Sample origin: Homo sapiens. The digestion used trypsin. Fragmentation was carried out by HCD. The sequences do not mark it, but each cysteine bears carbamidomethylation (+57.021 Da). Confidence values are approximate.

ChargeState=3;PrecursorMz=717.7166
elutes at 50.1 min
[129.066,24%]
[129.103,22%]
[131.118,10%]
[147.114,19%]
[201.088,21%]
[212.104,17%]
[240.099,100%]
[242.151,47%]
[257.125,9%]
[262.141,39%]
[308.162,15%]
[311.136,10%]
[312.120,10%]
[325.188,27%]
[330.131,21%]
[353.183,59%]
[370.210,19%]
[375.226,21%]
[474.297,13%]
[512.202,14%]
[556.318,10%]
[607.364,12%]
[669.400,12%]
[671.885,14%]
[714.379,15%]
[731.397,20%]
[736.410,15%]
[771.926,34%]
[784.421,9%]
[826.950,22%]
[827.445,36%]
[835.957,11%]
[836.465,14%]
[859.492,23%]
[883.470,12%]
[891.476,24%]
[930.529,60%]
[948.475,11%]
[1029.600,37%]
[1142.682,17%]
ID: (-17.03)-QQLQQAEEALVAKQEVIDK [0.99]
Monoisotopic mass: 2150.1219 Da; Matched intensity: 85%; Cleavages seen: 16 of 18; Source protein: NF-kappa-B essential modulator (IKBKG, Q9Y6K9); Protein positions: 265-283; Neutral mass: 2150.128 Da
Fragment assignments: y1 (147.11) | y2 (262.14) | y3 (375.23) | y4 (474.30) | y6 (731.40) | y7 (859.49) | y8 (930.53) | y9 (1029.60) | y10 (1142.68) | y11^2 (607.36) | y12^2 (671.89) | y13^2 (736.41) | y14^2 (771.93) | y15^2 (835.96) | b2 (240.10) | b3 (353.18) | y1-H2O (129.10) | y15-H2O^2 (826.95) | y15-NH3^2 (827.45) | y16-NH3^2 (891.48) | a2 (212.10) | a3 (325.19) | int AE (201.09) | int QL (242.15) | int QQ (257.13) | int AEE-H2O (312.12) | int AEE (330.13) | int QLQ (370.21) | y15^2 13C (836.47)